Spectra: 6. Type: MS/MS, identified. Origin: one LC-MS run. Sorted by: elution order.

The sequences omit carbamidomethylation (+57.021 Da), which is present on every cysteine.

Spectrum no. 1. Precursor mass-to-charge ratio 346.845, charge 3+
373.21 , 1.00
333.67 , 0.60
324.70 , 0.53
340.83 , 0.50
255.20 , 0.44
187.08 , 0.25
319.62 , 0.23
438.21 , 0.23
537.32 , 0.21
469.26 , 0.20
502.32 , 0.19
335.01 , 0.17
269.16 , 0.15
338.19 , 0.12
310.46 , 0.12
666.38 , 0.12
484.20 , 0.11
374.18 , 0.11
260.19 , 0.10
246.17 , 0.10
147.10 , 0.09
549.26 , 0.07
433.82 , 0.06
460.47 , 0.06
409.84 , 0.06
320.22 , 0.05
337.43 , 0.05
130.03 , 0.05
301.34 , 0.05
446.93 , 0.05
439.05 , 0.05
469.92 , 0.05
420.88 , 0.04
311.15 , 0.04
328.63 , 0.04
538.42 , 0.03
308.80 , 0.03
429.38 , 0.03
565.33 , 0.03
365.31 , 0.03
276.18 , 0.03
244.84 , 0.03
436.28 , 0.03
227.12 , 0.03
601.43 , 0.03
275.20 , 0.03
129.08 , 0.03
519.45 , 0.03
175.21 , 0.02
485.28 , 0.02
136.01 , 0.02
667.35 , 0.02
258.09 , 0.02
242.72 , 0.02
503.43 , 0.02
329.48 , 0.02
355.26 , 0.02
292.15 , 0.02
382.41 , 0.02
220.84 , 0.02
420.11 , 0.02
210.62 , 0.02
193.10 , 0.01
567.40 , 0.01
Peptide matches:
  TAHAGVEPEK (confident, 99%)
Fragment ions:
y1	147.10
y3(2+)	187.08
b6-H2O(2+)	260.19
b6(2+)	269.16
y2	276.18
y5(2+)	301.34
b7-H2O(2+)	324.70
b7(2+)	333.67
p-H2O(3+)	340.83
y7(2+)	365.31
y3	373.21
y3+i	374.18
y8(2+)	433.82
b5	438.21
b5+i	439.05
b9(2+)	446.93
y9(2+)	469.26
y4-H2O	484.20
y4	502.32
y4+i	503.43
b6	537.32
b6+i	538.42
y5	601.43
b7	666.38
b7+i	667.35

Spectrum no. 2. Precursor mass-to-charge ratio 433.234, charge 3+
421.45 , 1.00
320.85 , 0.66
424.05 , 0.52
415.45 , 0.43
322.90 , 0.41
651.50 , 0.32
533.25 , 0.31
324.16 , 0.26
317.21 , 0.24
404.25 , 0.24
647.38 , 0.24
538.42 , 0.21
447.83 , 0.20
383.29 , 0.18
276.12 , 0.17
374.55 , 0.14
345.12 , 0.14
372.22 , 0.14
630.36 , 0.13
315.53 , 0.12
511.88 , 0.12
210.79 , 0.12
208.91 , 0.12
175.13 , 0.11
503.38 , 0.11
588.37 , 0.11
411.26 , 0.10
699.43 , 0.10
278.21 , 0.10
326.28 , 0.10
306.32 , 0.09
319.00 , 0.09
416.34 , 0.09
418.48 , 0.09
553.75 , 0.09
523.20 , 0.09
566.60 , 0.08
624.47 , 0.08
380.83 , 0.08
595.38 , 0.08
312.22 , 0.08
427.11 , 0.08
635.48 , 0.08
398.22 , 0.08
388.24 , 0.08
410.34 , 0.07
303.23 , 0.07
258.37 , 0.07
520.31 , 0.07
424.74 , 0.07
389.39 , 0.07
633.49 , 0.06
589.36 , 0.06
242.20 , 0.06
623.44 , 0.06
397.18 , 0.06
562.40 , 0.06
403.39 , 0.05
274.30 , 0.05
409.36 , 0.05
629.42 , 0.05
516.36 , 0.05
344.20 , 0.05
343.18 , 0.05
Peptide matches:
  THVVTLNEQTR (confident, 99%)
Fragment ions:
y1	175.13
y2	276.12
b6-H2O(2+)	317.21
y5(2+)	324.16
b6(2+)	326.28
y6(2+)	380.83
b7(2+)	383.29
y3	404.25
b8(2+)	447.83
b9(2+)	511.88
b5-H2O	520.31
y4	533.25
b5	538.42
b10(2+)	562.40
y5-NH3	630.36
y5	647.38
b6	651.50

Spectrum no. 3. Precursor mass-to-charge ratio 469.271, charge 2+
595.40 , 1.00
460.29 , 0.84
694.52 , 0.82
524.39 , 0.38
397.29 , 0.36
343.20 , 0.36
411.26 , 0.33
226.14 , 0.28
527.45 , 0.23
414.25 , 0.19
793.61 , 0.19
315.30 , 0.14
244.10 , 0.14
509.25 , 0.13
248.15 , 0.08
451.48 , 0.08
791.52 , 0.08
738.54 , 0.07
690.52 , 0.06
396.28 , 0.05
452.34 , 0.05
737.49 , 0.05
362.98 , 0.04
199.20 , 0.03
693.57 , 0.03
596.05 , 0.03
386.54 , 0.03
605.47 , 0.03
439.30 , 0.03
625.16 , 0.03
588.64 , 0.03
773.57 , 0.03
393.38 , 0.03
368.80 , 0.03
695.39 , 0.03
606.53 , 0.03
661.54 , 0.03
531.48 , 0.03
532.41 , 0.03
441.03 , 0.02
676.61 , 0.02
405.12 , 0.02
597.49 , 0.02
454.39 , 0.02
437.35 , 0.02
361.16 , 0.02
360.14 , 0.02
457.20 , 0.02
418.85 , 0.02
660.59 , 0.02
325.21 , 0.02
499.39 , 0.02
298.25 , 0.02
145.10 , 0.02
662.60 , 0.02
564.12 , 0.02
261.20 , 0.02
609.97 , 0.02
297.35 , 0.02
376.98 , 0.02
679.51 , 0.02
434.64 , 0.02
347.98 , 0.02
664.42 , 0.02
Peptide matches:
  GSVVALYTK (confident, 99%)
Fragment ions:
b2	145.10
b3-H2O	226.14
b3	244.10
y2	248.15
a4	315.30
b4-H2O	325.21
b4	343.20
y3-H2O	393.38
b5-H2O	396.28
y7(2+)	397.29
y3	411.26
b5	414.25
p-H2O(2+)	460.29
b6-H2O	509.25
y4	524.39
b6	527.45
y5	595.40
b7	690.52
y6	694.52
y6+i	695.39
b8-H2O	773.57
b8	791.52
y7	793.61

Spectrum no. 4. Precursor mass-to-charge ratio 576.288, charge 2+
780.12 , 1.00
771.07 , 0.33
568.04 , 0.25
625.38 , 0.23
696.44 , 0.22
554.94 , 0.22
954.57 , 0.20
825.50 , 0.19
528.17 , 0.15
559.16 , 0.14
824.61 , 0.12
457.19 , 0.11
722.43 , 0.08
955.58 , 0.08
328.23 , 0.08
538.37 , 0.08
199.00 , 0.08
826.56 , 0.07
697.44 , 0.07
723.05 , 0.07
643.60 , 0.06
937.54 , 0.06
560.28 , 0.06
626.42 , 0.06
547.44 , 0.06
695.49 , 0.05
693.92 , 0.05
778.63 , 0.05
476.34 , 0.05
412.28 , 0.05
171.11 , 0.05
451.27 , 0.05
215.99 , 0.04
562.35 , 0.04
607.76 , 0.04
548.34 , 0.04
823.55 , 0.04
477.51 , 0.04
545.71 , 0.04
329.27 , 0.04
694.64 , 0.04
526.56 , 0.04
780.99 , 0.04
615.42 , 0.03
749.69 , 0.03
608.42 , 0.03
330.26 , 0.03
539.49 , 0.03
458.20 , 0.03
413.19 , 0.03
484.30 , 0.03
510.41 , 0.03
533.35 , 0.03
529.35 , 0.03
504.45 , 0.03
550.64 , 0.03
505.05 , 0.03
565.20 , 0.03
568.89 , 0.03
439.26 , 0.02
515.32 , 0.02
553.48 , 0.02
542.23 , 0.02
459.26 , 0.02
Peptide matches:
  TNIEFASVDR (probable, 90%)
Fragment ions:
b2-NH3	199.00
b2	215.99
y4	476.34

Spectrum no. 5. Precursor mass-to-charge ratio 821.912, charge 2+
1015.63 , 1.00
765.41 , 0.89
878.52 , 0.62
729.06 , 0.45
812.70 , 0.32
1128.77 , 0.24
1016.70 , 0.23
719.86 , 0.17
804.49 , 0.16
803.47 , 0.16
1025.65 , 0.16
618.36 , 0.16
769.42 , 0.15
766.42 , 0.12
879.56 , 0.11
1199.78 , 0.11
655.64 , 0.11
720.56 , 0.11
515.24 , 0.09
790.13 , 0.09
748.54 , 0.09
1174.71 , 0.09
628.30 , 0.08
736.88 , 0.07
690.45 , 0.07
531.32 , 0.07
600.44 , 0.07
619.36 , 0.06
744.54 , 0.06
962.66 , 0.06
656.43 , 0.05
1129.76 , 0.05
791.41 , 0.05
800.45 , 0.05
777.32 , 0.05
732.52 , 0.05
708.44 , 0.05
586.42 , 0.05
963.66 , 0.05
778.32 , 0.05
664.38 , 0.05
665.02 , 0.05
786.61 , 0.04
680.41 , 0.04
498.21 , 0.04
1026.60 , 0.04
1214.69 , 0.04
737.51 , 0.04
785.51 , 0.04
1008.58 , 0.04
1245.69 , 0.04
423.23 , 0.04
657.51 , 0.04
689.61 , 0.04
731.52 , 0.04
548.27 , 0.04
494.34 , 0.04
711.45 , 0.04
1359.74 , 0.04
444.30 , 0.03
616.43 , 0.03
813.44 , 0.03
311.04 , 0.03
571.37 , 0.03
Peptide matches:
  ADEQAIHIFSENLR (confident, 99%)
Fragment ions:
b4	444.30
b5-NH3	498.21
b5	515.24
y4	531.32
y5	618.36
y5+i	619.36
b6	628.30
y11-H2O(2+)	655.64
y11(2+)	664.38
y12-H2O(2+)	719.86
y12(2+)	729.06
a7	737.51
y6 or b7	765.41
y13(2+)	786.61
p-H2O(2+)	812.70
y7	878.52
y7+i	879.56
b9-NH3	1008.58
y8	1015.63
y8+i	1016.70
b9	1025.65
b9+i	1026.60
y9	1128.77
y9+i	1129.76
y10	1199.78

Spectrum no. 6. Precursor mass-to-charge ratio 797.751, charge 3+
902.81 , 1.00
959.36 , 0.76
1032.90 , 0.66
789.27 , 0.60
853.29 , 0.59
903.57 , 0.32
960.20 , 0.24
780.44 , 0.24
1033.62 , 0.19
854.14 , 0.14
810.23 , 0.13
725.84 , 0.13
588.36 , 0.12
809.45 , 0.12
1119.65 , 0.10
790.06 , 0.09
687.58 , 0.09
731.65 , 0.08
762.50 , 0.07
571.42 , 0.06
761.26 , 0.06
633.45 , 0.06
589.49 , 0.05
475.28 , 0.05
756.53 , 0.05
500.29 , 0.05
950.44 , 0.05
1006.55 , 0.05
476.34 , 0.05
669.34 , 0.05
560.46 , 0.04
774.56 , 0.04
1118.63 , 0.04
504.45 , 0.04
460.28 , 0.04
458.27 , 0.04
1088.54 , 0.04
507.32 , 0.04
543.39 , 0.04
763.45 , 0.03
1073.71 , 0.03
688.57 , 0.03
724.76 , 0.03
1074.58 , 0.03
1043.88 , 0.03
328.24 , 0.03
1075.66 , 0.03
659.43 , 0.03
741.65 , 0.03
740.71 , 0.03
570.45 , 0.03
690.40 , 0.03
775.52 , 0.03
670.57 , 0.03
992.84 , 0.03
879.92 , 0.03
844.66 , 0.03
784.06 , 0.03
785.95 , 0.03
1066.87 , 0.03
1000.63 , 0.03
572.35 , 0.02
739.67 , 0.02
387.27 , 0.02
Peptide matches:
  AGAQFIVSPGFSADLAEHLSFVK (probable, 90%)
Fragment ions:
b4	328.24
b5-NH3	458.27
b5	475.28
b6	588.36
b6+i	589.49
b7	687.58
b7+i	688.57
b8	774.56
y15(2+)	809.45
y16(2+)	853.29
y17(2+)	902.81
y18(2+)	959.36
y19(2+)	1032.90
b21(2+)	1073.71

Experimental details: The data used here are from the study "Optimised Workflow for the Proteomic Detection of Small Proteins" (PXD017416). The sample analysed here came from Bacillus subtilis subsp. subtilis str. 168. Recorded for this sample: strain: 168 trp+; material: cells; extract: trypsin digest; method: LTQ Orbitrap Elite, CID. Digest: trypsin. Peptide fragmentation: CID. Fragment masses are of low resolution, good to about 0.5 m/z.